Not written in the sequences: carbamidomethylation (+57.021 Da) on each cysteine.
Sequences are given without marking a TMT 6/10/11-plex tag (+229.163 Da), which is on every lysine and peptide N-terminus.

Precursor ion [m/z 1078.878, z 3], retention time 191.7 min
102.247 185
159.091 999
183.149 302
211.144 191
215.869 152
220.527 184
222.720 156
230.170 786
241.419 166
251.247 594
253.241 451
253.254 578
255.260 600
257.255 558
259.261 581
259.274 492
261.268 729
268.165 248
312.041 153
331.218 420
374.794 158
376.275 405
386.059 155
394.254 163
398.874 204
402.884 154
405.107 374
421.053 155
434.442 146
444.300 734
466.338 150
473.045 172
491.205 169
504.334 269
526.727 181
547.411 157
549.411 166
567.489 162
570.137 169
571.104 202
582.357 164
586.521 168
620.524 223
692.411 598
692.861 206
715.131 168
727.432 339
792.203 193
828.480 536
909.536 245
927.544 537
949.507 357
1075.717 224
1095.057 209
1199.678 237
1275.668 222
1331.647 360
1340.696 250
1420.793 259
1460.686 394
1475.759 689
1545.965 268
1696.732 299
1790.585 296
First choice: TLPWTVCEDEWLPLGCVEQSTQK (prob. 99%)
Mods: only the fixed ones
Molecular formula: C138[13C]8H226N32[15N]2O44S2
Calculated monoisotopic mass: 3233.6143 Da
Backbone bonds with an ion: 12 of 22
Order not fixed by the main ion series: P3-W4, C7-D9, W11-L12, P13-V17, E18-Q19, S20-T21
Matched peaks:
* 159.091 = imm. W
* 230.170 = cleaved tag
* 444.300 = b2
* 1475.759 = y11
* 692.411 = y4
* 927.544 = b6
* 828.480 = b5
* 331.218 = b1
* 376.275 = y1
* 1460.686 = b10
* 405.107 = int(CED)
* 1331.647 = b9
* 949.507 = y6
* 727.432 = b4
* 504.334 = y2
* 268.165 = int(PLG)
* 909.536 = b6-H2O

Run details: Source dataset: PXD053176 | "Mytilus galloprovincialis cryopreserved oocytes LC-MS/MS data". The sample was obtained from Mytilus galloprovincialis. Experimental condition: material: oocytes; multiplexed conditions: seawater control, DMSO 1.5 M, ethylene glycol 1.5 M, each cryoprotectant with flash freezing or monitored slow freezing; fraction: 5. Proteins were digested with trypsin. Data acquired on LTQ Orbitrap Elite.